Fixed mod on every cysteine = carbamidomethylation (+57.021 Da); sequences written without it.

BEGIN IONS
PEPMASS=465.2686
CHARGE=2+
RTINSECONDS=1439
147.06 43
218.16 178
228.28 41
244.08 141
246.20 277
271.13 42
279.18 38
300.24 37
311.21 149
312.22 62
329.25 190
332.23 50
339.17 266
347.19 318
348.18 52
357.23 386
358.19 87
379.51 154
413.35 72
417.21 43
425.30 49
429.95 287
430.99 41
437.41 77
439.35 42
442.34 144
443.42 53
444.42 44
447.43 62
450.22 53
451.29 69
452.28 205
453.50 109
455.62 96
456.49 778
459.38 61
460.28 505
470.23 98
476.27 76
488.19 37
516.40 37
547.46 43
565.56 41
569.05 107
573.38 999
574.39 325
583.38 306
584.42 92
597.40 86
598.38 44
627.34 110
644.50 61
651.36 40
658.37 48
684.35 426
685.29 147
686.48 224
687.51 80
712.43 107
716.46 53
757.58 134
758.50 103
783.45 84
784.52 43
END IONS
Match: GDALILEAK, probability 99%
Calculated mass: 928.5229 Da
Precursor error: -0.3 ppm
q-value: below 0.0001
Precursor neutral mass: 928.523 Da
Residues whose order the peaks leave open: G1-D2
Peak assignments: {"147.06": "y1", "218.16": "y2", "244.08": "b3", "329.25": "y3-18 or a4", "339.17": "b4-18", "347.19": "y3", "357.23": "b4", "358.19": "b4 isotope", "379.51": "y7^2", "452.28": "b5-18", "456.49": "p-18^2", "460.28": "y4", "470.23": "b5", "573.38": "y5", "574.39": "y5 isotope", "583.38": "b6", "584.42": "b6 isotope", "686.48": "y6", "687.51": "y6 isotope", "712.43": "b7", "757.58": "y7", "783.45": "b8", "784.52": "b8 isotope"}

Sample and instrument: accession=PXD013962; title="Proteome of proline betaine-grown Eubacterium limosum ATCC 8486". Sampled organism(s): Eubacterium limosum. The sample: strain: ATCC 8486; material: cells; medium: defined medium with 50 mM proline betaine; treatment: growth substrate proline betaine. The proteins underwent trypsin digestion. MS/MS acquired on Orbitrap Fusion. Fragment tolerance: 0.5 m/z.